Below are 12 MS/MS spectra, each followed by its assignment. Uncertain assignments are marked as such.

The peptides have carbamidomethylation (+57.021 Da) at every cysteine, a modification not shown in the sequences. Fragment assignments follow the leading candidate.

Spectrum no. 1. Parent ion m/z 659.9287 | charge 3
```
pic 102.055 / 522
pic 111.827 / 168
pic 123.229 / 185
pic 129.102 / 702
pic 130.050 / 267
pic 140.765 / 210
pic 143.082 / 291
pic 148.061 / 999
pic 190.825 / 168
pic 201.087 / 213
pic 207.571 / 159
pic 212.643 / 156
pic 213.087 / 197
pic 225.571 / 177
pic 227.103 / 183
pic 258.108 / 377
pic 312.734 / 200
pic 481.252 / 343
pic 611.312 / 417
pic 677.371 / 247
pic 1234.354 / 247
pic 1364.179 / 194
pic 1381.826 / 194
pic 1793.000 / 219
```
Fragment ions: no assignments
Best hit: unassigned
Neutral mass: 1976.764 Da

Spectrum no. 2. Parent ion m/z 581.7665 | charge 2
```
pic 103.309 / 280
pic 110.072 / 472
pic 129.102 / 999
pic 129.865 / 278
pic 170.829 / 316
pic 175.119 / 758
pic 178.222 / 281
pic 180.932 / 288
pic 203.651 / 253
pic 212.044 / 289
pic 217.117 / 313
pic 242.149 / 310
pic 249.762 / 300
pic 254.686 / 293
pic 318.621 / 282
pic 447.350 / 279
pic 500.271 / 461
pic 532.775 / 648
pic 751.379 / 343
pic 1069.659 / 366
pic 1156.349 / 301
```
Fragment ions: no assignments
Best hit: no reliable match
Neutral mass: 1161.518 Da

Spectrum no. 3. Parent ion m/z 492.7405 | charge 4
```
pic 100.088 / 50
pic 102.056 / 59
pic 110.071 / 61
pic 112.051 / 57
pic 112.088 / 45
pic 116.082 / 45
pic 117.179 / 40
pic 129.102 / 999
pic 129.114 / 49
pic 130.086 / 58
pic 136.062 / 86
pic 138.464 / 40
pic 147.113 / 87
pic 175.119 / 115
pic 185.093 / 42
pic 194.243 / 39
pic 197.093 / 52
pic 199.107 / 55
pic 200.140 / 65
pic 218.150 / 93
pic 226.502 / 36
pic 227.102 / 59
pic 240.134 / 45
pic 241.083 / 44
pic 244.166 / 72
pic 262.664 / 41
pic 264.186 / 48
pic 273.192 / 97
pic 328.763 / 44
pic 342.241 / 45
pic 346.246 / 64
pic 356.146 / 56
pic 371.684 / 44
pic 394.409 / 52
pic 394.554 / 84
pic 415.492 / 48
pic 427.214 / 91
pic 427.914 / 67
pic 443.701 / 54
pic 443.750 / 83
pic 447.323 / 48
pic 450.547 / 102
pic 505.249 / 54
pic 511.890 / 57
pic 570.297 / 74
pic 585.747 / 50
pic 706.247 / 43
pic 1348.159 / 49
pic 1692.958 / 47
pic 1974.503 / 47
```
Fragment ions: no assignments
Best hit: no confident match
Neutral mass: 1966.933 Da

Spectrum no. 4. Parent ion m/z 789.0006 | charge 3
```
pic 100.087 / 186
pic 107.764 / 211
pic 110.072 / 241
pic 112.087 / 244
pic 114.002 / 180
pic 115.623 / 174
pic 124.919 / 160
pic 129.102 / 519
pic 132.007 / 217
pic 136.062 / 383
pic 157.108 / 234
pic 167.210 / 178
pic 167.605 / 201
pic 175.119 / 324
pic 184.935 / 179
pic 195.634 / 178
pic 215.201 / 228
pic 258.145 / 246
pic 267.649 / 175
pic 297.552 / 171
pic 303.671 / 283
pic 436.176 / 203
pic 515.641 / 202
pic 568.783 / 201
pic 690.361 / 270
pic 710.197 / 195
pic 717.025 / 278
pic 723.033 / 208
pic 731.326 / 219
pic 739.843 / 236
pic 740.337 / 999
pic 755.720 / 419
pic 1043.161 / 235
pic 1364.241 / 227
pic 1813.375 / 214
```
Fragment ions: no assignments
Best hit: unassigned
Neutral mass: 2363.980 Da

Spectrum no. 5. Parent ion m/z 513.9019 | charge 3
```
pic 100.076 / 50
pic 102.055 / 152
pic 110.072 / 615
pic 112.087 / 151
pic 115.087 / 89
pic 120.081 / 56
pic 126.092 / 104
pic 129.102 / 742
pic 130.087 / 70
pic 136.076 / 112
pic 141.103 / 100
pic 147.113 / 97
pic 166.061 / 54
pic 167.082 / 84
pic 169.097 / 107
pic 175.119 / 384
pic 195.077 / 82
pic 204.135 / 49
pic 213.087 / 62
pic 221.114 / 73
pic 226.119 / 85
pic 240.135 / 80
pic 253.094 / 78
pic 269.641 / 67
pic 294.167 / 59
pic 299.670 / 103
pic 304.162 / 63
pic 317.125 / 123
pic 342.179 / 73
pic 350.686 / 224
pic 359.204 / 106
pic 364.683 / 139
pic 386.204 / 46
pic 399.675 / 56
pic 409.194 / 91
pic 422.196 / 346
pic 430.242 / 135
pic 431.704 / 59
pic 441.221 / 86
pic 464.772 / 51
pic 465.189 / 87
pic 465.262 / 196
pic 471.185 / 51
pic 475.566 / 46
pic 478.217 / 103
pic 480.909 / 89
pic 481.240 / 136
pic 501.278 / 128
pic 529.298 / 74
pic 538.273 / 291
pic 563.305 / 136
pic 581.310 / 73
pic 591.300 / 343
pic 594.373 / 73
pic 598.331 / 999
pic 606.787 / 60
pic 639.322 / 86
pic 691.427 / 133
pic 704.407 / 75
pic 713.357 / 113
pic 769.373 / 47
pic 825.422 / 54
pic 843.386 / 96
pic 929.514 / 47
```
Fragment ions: no assignments
Best hit: unknown
Neutral mass: 1538.684 Da

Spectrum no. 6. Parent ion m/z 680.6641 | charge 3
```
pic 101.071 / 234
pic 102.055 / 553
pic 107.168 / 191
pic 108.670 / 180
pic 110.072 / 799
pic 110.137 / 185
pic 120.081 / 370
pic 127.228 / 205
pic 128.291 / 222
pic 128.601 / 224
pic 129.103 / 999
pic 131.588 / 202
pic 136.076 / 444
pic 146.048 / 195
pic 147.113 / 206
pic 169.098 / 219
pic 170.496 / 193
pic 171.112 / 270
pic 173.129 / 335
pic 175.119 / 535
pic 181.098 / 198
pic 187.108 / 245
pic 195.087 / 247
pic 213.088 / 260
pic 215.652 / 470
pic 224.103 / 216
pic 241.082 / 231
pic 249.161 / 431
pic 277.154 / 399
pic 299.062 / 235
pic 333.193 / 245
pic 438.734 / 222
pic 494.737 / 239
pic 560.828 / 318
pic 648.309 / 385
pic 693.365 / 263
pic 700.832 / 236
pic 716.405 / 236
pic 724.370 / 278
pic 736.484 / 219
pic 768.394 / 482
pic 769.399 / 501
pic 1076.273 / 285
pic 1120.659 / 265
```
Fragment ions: no assignments
Best hit: not identified
Neutral mass: 2038.970 Da

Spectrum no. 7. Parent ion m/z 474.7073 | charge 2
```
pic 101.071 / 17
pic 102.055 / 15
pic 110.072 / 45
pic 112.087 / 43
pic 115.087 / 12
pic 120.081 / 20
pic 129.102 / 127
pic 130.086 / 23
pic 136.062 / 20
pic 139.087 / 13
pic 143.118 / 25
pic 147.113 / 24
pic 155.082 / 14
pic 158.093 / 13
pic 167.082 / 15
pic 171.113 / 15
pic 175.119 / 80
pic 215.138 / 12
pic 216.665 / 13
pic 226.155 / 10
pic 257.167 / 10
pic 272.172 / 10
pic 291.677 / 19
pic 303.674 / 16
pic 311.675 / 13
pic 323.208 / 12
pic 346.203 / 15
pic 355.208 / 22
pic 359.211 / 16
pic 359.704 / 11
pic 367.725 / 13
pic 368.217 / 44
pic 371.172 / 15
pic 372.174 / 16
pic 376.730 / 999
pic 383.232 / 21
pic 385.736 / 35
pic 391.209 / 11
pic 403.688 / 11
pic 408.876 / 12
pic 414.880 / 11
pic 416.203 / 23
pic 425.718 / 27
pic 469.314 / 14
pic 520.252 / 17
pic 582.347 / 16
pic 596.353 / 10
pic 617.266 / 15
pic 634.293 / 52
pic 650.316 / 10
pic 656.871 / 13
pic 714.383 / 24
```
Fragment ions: no assignments
Best hit: no peptide assigned
Neutral mass: 947.400 Da

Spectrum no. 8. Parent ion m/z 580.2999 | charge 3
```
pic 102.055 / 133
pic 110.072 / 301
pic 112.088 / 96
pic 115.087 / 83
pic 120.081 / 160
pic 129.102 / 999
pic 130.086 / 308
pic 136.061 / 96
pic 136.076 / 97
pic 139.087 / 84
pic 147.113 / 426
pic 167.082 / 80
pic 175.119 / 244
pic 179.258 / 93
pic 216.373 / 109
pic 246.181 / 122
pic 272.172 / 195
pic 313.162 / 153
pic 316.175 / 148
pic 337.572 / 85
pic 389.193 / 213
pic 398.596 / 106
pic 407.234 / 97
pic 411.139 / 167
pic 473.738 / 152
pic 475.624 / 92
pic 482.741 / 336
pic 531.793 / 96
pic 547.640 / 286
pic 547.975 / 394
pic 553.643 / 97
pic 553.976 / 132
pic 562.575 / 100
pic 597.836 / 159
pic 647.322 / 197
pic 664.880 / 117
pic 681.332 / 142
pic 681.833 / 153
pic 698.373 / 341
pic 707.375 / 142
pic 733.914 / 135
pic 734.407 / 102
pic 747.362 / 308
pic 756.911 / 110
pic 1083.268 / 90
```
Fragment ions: no assignments
Best hit: no reliable match
Neutral mass: 1737.878 Da

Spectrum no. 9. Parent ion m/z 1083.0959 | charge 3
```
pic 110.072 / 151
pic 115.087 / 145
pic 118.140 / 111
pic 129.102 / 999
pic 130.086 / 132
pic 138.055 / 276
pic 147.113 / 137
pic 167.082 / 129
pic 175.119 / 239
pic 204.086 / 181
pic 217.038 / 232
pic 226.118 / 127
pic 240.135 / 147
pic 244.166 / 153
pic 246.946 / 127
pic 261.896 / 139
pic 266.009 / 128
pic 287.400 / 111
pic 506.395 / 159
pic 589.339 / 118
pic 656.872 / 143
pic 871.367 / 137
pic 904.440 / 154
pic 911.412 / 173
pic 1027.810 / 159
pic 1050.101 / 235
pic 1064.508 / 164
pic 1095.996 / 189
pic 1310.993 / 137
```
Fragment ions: no assignments
Best hit: no peptide assigned
Neutral mass: 3246.266 Da

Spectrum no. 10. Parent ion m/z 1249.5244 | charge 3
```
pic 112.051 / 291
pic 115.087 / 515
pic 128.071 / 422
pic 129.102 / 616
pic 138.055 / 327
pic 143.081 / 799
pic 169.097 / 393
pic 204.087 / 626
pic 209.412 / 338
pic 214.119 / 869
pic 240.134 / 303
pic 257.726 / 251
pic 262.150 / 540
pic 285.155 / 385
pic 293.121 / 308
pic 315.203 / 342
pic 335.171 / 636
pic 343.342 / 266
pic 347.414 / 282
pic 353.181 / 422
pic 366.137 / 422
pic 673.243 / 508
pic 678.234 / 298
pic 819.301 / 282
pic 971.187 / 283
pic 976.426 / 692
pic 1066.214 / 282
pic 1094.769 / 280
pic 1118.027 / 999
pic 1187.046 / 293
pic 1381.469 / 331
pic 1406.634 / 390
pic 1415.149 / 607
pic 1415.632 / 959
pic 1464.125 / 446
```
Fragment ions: no assignments
Best hit: no reliable match
Neutral mass: 3745.551 Da

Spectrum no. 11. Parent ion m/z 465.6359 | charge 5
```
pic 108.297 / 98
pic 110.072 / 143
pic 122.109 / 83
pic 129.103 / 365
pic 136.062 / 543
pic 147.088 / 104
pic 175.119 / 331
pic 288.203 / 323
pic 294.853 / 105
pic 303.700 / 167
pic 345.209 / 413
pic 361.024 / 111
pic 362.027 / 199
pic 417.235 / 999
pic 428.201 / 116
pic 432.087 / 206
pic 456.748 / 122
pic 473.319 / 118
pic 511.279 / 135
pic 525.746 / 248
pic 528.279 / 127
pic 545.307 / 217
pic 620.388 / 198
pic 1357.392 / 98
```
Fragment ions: no assignments
Best hit: not identified
Neutral mass: 2323.143 Da

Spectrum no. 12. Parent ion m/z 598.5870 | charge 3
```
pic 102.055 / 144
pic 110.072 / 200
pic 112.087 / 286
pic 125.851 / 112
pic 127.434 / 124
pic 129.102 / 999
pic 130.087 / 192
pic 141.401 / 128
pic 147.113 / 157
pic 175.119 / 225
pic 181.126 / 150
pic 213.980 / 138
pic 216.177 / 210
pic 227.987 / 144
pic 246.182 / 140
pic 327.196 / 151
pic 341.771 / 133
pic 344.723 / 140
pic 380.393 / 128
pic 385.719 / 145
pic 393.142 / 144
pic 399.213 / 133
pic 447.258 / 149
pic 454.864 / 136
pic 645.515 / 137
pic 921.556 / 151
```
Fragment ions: no assignments
Best hit: no confident match
Neutral mass: 1792.739 Da

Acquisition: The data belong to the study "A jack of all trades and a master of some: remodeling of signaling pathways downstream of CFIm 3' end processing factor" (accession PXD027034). Organism(s): Homo sapiens. Recorded on Q Exactive HF.